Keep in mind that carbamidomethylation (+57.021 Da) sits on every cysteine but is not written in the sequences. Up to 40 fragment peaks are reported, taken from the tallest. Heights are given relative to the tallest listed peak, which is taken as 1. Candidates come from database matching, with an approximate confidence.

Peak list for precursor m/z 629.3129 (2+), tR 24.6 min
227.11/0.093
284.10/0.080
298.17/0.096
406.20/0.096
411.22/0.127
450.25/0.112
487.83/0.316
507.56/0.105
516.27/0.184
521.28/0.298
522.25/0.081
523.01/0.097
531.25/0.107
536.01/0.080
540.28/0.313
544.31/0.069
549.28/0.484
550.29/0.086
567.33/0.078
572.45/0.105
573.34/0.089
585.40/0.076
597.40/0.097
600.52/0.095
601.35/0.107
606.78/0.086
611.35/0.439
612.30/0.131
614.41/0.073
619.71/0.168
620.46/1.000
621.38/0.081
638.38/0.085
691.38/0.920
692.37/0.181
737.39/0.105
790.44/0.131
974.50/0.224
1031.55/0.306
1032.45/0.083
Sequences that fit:
- [Delta:H(2)C(2)]-EAGPSVAVDSSGR (confidence 0.85)
Mods: an acetaldehyde adduct on the N-terminus; Mass error: +9.2 ppm; Cleavages seen: 7 of 12; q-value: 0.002; Order not fixed by the main ion series: E1-A2, P4-S5, S10-R13
What each peak is:
* 691.38 = y7
* 549.28 = b6-18
* 487.83 = y10^2
* 1031.55 = y11
* 521.28 = y5
* 974.50 = y10
* 516.27 = y11^2
* 692.37 = y7 13C
* 790.44 = y8
* 450.25 = b5-18
* 737.39 = b8
* 406.20 = y4
* 227.11 = b2
* 550.29 = b6-18 13C
* 638.38 = b7
* 1032.45 = y11 13C
* 522.25 = y5 13C
* 284.10 = b3
* 567.33 = b6

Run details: Sample conditions: run type: standard; material: synthetic tryptic peptide pool. Which instrument and fragmentation? Orbitrap Fusion ETD and CID. Fragments were measured at unit resolution, so match them within 0.5 m/z. The sample consists of synthetic peptides.